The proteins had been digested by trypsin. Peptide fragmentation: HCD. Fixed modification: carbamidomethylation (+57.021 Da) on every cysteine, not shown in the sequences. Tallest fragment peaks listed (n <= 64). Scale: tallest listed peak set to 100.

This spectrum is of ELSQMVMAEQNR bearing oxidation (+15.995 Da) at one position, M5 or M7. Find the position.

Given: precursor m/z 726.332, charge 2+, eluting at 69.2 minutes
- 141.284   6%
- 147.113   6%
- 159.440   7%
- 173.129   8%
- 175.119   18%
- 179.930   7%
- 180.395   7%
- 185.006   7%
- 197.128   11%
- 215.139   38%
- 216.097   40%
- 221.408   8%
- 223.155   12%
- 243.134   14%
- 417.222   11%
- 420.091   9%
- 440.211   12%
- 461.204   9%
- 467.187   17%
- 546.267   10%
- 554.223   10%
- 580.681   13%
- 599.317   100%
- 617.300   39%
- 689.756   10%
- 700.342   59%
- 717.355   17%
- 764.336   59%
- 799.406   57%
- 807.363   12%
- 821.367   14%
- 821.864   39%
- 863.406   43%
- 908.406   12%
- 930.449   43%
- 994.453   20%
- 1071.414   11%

y6 at 764.336 and y7 at 863.406 will fit M7 but will not fit M5. Modification site M7, peptide ELSQMVM(ox)AEQNR.

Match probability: 0.99
Ions assigned:
| m/z | ion |
|---|---|
| 175.119 | y1 |
| 417.222 | y3 |
| 546.267 | y4 |
| 617.300 | y5 |
| 764.336 | y6 |
| 863.406 | y7 |
| 994.453 | y8 |
| 243.134 | b2 |
| 700.342 | y6-CH4SO |
| 799.406 | y7-CH4SO |
| 930.449 | y8-CH4SO |
| 440.211 | b4-H2O |
| 215.139 | a2 |